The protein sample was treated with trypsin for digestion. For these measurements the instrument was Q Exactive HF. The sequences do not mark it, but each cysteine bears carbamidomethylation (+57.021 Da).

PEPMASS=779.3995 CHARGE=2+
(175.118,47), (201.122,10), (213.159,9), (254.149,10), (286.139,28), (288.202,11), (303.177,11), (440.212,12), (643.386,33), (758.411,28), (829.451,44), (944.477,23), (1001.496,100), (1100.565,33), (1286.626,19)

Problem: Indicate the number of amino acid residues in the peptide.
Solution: Length: 15 residues.

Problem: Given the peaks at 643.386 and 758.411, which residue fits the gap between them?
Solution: Spacing 115.025 -> aspartate (D), residue mass 115.027.

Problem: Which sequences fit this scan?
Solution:
- ATVGEVGN[+0.9840]ADQINIR: very high

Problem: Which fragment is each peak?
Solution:
- y1, 175.12
- y2, 288.20
- y5, 643.39
- y6, 758.41
- y7, 829.45
- y8, 944.48
- y9, 1001.50
- y10, 1100.57
- y12, 1286.63
- b3-H2O, 254.15
- b5-H2O, 440.21
- int. TV, 201.12
- int. VGE, 286.14

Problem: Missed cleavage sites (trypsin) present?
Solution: None present.

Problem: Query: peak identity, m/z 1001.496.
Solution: Peak m/z 1001.496 -> y9: the last 9 residues (GNADQINIR), charge 1+.

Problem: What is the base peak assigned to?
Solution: m/z 1001.496 corresponds to y9, i.e. the last 9 residues (GNADQINIR), charge 1+.